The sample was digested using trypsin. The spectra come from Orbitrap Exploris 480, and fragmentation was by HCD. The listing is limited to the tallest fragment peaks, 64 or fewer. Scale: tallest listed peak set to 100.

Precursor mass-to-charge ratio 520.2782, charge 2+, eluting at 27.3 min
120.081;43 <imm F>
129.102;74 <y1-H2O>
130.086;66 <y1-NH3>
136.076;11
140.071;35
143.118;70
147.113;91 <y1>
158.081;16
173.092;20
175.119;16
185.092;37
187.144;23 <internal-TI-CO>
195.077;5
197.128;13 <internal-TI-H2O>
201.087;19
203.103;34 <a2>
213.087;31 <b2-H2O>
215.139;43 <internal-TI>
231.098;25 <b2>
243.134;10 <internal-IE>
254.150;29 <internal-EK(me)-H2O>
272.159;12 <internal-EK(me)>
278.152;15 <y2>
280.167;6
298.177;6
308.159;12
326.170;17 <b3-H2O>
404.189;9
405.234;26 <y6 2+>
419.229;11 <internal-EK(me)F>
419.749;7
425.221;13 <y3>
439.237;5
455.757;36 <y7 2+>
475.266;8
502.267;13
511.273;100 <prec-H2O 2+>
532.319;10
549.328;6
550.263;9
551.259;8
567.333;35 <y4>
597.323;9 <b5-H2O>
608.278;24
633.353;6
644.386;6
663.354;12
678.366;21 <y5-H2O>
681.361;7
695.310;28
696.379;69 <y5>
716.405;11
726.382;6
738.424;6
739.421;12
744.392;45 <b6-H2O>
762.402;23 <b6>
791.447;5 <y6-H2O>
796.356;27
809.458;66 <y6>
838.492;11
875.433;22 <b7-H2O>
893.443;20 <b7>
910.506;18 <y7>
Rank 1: ETIEK(me)FMK
Probability: 90%
PTMs: methylation on K5; Mass error: -0.1 ppm; Share of listed intensity explained: 68%; Bonds covered: 7 of 7; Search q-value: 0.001; Measured neutral mass: 1038.542 Da; Order not fixed by the main ion series: none